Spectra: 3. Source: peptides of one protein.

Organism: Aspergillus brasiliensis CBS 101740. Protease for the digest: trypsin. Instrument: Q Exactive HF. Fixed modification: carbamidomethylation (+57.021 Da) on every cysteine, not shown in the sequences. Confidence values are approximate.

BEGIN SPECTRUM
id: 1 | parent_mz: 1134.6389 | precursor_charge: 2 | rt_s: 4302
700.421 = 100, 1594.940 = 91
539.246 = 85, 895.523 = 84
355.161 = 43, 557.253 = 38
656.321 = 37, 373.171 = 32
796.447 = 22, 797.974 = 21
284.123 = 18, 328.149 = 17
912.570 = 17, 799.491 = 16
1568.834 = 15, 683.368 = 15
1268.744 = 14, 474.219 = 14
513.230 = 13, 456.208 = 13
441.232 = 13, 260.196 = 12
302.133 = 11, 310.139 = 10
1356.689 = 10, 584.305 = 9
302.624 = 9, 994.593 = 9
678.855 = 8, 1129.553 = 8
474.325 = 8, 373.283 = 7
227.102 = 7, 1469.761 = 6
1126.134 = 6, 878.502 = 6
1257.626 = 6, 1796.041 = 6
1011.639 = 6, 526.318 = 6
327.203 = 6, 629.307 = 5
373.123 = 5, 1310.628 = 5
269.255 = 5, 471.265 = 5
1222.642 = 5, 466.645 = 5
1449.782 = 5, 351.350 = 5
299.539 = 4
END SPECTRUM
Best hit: [+42.0106]-ASTATTVPTKEQVLVPETLLK
ID confidence: confident
What each peak is:
700.421 y6
1594.940 y14
355.161 b4-H2O
557.253 b6-H2O
656.321 b7-H2O
373.171 b4
797.974 y14++
284.123 b3-H2O
328.149 int. PET
912.570 y8
799.491 y7
1568.834 b15
683.368 int. PTKEQV
1268.744 y11
474.219 b5
456.208 b5-H2O
441.232 int. PETL
260.196 y2
302.133 b3
310.139 int. PET-H2O
1356.689 b13
584.305 int. PTKEQ
678.855 b13++
1129.553 b11
474.325 y4
373.283 y3
227.102 int. PE
1469.761 b14
1126.134 prec-NH3++
1257.626 b12
1011.639 y9
327.203 int. PTK
629.307 b12++

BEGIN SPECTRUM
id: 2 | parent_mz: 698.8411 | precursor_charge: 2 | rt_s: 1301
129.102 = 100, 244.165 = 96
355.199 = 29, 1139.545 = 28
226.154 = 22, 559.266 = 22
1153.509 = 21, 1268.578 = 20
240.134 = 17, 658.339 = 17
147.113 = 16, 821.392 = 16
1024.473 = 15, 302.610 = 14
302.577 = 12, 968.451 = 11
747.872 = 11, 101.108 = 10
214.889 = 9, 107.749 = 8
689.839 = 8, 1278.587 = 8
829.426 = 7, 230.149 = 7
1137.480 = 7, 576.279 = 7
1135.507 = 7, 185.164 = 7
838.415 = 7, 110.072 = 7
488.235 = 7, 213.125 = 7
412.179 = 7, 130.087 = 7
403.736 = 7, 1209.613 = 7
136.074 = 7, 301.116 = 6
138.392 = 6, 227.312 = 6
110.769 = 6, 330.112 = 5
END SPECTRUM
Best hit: KEGNFYVADEPK
ID confidence: confident
What each peak is:
129.102 y1-H2O
244.165 y2
355.199 y3-H2O
1139.545 y10
226.154 y2-H2O
559.266 y5
1153.509 b10
1268.578 y11
240.134 b2-H2O
658.339 y6
147.113 y1
821.392 y7
1024.473 b9
101.108 a1
689.839 prec-H2O++
230.149 a2
576.279 b5
1135.507 b10-H2O
838.415 b7
488.235 y4
412.179 b4-NH3
130.087 y1-NH3
136.074 imm(Y)
301.116 int. EGN

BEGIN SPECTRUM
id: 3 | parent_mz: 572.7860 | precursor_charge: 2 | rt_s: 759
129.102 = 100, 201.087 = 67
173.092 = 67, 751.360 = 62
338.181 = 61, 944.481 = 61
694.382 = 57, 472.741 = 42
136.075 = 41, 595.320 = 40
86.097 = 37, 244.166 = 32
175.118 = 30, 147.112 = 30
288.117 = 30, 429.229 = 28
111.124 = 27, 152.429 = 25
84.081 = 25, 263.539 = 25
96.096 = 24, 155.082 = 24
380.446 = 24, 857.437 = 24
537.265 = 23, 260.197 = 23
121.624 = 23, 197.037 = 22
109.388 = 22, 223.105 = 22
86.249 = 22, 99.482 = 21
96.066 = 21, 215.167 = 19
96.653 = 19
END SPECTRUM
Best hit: AESYVKEYR
ID confidence: confident
What each peak is:
201.087 b2
173.092 a2
338.181 y2
944.481 y7
694.382 y5
472.741 y7++
136.075 imm(Y)
595.320 y4
175.118 y1
288.117 b3
429.229 y6++
84.081 imm(K-NH3)
857.437 y6
537.265 y8++

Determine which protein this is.
Ribosomal protein L30 ferredoxin-like fold domain-containing protein (ASPBRDRAFT_24561, A0A1L9UYV3).

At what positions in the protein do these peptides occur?
ASTATTVPTKEQVLVPETLLK (2-22), AESYVKEYR (56-64), KEGNFYVADEPK (79-90).

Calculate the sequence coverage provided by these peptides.
Residue count: 42 covered of 251 total (17%).